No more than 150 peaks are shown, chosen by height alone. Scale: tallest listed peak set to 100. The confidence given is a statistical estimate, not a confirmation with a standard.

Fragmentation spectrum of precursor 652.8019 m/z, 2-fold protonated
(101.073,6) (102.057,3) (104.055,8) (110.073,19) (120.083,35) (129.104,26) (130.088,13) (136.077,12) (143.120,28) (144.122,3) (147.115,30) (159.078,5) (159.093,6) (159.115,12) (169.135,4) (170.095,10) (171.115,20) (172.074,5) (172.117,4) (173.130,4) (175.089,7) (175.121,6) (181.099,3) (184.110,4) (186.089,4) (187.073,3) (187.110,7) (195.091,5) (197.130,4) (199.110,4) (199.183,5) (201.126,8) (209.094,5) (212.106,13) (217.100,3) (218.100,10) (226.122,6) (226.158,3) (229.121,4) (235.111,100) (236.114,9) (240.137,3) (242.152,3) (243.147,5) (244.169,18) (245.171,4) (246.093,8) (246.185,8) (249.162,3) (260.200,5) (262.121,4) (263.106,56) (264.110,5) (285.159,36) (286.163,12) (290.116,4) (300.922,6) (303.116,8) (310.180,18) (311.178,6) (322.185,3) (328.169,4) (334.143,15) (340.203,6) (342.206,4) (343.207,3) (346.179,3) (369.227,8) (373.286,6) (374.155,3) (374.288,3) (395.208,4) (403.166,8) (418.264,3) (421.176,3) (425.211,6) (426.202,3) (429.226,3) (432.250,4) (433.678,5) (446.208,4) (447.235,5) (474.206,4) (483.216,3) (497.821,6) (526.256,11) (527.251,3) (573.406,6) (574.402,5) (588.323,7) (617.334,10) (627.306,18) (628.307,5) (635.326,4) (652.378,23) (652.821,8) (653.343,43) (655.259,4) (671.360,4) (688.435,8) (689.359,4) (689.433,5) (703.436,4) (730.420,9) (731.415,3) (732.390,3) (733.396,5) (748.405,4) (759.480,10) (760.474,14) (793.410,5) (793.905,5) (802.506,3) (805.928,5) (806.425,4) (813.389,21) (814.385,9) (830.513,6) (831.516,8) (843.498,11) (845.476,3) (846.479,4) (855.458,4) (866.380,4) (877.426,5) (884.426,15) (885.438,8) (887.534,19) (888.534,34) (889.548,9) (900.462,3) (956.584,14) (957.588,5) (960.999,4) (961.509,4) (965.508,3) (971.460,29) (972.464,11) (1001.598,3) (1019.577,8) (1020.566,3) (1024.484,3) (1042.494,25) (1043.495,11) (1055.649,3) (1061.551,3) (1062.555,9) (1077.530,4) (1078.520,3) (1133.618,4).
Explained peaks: a_2 at 235.111; b_2 at 263.106; immonium F at 120.083; y_1 at 147.115; y_8 at 971.460; y_1-H2O at 129.104; y_9 at 1042.494; y_6 at 813.389; y_2 at 310.180; y_5 at 627.306; y_7 at 884.426; b_3 at 334.143; y_1-NH3 at 130.088; immonium Y at 136.077; y_9 M+1 at 1043.495; y_4 at 526.256; y_8 M+1 at 972.464; a_2 M+1 at 236.114; y_6 M+1 at 814.385; b_4-H2O at 403.166; y_3 at 425.211; immonium W at 159.093; b_2 M+1 at 264.110; y_5 M+1 at 628.307; b_5-H2O at 474.206; internal SAWT at 446.208; b_4 at 421.176; y_9-H2O at 1024.484
Proposed sequence: DFASAWTTDYK - confident
Modified residues: none
Chemical formula: C60H81N13O20
Theoretical neutral mass: 1303.5721 Da
Mass error: +13.1 ppm
Backbone bonds with an ion: 9 of 10
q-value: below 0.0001
Precursor neutral mass: 1303.589 Da
Order not fixed by the main ion series: D1-F2
Probably co-isolated: NKPTFTPNVDMGDHVIIINAGEVK [z=4] - b_2 at 243.147; y_2 at 246.185; b_3 at 340.203; y_4 at 432.250; b_5 at 588.323; y_6 at 617.334; y_7 at 730.420; y_8 at 843.498; b_8 at 900.462; y_9 at 956.584

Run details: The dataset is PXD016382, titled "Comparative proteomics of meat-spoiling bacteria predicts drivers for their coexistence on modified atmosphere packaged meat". Experimental condition: material: bacterial cells; medium: meat simulation medium; time: exponential growth phase. Digestion protease: trypsin. The spectra come from Q Exactive HF-X, and fragmentation was by HCD.